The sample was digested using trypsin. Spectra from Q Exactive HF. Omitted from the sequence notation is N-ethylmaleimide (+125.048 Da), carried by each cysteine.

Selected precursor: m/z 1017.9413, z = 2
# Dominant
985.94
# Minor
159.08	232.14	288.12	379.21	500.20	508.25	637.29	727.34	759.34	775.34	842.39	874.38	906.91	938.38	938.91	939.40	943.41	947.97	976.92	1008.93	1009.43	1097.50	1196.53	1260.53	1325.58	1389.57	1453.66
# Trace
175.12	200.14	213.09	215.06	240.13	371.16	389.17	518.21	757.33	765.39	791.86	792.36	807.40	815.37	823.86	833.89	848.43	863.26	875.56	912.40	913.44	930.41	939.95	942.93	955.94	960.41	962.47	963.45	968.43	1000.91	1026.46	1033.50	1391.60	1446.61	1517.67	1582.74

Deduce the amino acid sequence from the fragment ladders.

A precursor at m/z 1017.9413 with charge 2+ means a neutral mass of 2033.868 Da.

y ladder, read from the C-terminal end, beginning with water plus a proton (19.018):
y1 175.12: +156.10 = R
y2 232.14: +57.02 = G
y3 379.21: +147.07 = F
y4 508.25: +129.04 = E
y5 637.29: +129.04 = E
y6 765.39: +128.10 = K
y8 1026.46: +261.07 = a gap that may be M(+15.99) + N (this step gives no order)
y9 1097.50: +71.04 = A
y10 1260.53: +163.03 = M(+31.99)
y11 1389.57: +129.04 = E
y12 1517.67: +128.10 = K
Last y ion to whole peptide (MH+): 517.21 = residues left unassigned

b series from the N-terminal end, starting value H+ (1.007):
b2 159.08: +158.07 = a gap that may be A + S, or G + T (this step gives no order)
b3 288.12: +129.04 = E
b4 389.17: +101.05 = T
b5 518.21: +129.04 = E
b7 775.34: +257.13 = a gap that may be A + W, or E + K, or R + T (this step gives no order)
b8 938.38: +163.04 = M(+31.99)

Putting the steps together: <gap 158.07>ETEKEM[Dioxidation]A<gap 261.07>KEEFGR. This is not a full sequence.

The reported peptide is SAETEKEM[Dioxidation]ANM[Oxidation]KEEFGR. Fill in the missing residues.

158.07 Da is SA, whose residues add up to 158.069.
261.07 Da is NM[Oxidation], whose residues add up to 261.078.
Calculated mass 2033.867 Da; observed 2033.868 Da.

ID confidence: 0.90
Explained peaks: 159.08 = b2, 175.12 = y1, 232.14 = y2, 288.12 = b3, 371.16 = b4-H2O, 379.21 = y3, 389.17 = b4, 500.20 = b5-H2O, 508.25 = y4, 518.21 = b5, 637.29 = y5, 727.34 = y12-CH4SO++, 757.33 = b7-H2O, 759.34 = y12++, 765.39 = y6, 775.34 = b7, 791.86 = y13-CH4SO++, 792.36 = y13-CH4SO++ isotope, 823.86 = y13++, 874.38 = y14++, 906.91 = y15-CH4SO++, 938.38 = b8, 938.91 = y15++, 962.47 = y8-CH4SO, 985.94 = prec-CH4SO++, 1008.93 = prec-H2O++, 1009.43 = prec-H2O++ isotope, 1026.46 = y8, 1033.50 = y9-CH4SO, 1097.50 = y9, 1196.53 = y10-CH4SO, 1260.53 = y10, 1325.58 = y11-CH4SO, 1389.57 = y11, 1453.66 = y12-CH4SO, 1517.67 = y12